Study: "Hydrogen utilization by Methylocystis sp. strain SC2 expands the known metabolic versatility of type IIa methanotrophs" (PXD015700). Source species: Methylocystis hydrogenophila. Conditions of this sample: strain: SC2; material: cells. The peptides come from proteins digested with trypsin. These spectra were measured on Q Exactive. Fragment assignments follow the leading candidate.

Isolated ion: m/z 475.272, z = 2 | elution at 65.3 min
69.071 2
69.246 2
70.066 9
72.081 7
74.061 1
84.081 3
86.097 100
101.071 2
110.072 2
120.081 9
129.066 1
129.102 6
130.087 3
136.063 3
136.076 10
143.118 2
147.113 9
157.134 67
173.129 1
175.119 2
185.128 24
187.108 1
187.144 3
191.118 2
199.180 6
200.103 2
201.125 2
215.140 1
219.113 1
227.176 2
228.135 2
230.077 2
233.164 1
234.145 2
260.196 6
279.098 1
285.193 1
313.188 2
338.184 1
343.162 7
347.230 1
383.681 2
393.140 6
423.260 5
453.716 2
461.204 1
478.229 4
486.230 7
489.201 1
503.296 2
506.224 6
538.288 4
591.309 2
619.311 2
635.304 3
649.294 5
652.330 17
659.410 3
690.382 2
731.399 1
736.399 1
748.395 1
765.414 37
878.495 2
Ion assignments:
- y1, 147.113
- y2, 260.196
- y3, 423.260
- y4, 538.288
- y5, 652.330
- y6, 765.414
- y7, 878.495
- b2, 185.128
- y1-H2O, 129.102
- y1-NH3, 130.087
- y5-NH3, 635.304
- a2, 157.134
- int. LL-CO, 199.180
- int. LL, 227.176
- int. LN, 228.135
- int. ND, 230.077
- int. DY, 279.098
- int. LND, 343.162
- int. NDY, 393.140
- int. LNDY, 506.224
- imm K-NH3, 84.081
- imm L/I, 86.097
- imm Y, 136.076
Peptide matches: {"ALLNDYLK": 0.99}
Elemental formula: C44H72N10O13
Precursor neutral mass: 948.529 Da